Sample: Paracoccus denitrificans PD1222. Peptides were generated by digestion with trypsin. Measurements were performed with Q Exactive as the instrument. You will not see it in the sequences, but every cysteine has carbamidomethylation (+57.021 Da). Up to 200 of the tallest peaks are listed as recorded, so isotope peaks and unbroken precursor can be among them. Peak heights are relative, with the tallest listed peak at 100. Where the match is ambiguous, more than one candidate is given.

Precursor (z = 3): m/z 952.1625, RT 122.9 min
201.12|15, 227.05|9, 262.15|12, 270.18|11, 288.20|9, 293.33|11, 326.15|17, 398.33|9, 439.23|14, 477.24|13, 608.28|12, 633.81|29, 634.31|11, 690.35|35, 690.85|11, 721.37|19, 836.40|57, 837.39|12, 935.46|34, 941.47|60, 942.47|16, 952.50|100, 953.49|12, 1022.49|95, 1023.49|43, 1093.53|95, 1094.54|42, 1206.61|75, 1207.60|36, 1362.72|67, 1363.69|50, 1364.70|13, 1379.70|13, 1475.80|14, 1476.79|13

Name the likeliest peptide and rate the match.
- TRLPVSDGDPNNLIGVIASVDLMSQSR (99%)

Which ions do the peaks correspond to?
- 262.15: y2
- 270.18: internal IGV
- 326.15: internal PNN
- 439.23: internal PNNL
- 477.24: y4
- 608.28: y5
- 633.81: b12²⁺
- 634.31: b12²⁺ 13C
- 690.35: b13²⁺
- 690.85: b13²⁺ 13C
- 721.37: y6
- 836.40: y7
- 837.39: y7 13C
- 935.46: y8
- 941.47: b9
- 942.47: b9 13C
- 1022.49: y9
- 1023.49: y9 13C
- 1093.53: y10
- 1206.61: y11
- 1207.60: y11 13C
- 1362.72: y13
- 1379.70: b13
- 1475.80: y14
- 1476.79: y14 13C

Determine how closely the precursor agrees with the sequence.
Error in ppm: +0.1 (calculated m/z 952.1624).

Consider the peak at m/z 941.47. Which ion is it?
Peak at m/z 941.47, assigned b9: the first 9 residues (TRLPVSDGD), charge 1+.

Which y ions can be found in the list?
y2, y4, y5, y6, y7, y8, y9, y10, y11, y13 and y14.

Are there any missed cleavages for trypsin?
Cleavage did not occur after R2; the total is 1.